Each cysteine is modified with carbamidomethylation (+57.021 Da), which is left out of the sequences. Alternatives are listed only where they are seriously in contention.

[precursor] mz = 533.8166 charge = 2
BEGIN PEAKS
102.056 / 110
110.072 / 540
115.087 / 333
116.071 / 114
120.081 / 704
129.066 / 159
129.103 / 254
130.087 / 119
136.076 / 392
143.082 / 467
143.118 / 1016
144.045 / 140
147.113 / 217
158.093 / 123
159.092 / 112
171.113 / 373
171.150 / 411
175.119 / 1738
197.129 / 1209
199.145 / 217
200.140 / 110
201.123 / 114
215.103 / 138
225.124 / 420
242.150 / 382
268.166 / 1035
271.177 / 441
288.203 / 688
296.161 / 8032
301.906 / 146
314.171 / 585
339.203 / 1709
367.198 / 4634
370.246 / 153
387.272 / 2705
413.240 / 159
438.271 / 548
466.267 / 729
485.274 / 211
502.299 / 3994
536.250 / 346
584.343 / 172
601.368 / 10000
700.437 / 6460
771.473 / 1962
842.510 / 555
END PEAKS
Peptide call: [Gln->pyro-Glu]-QIAAVVDVIR - 99%
Elemental formula: C48H83N13O14 | Monoisotopic mass: 1065.6182 Da | Precursor mass error: +0.4 ppm | Matched intensity: 94% | Cleavages seen: 8 of 9 | Precursor neutral mass: 1065.619 Da | Order not shown by the fragments: Q1-I2
Fragment matches:
y1	175.119
y2	288.203
y3	387.272
y4	502.299
y5	601.368
y6	700.437
y7	771.473
y8	842.510
b2	225.124
b3	296.161
b4	367.198
b5	466.267
y1-NH3	158.093
y2-NH3	271.177
y3-NH3	370.246
y4-NH3	485.274
y5-NH3	584.343
a2	197.129
a3	268.166
a4	339.203
a5	438.271
int AA-CO	115.087
int AA	143.082
int AV-CO	143.118
int AV	171.113
int VV-CO	171.150
int VV	199.145
int VD	215.103
int AAV	242.150
int VVD	314.171
int VVDV	413.240

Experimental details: The sample was prepared from Homo sapiens. Sample conditions: material: saliva; clinical group: healthy; fraction: 1. Method used for fragmentation: HCD.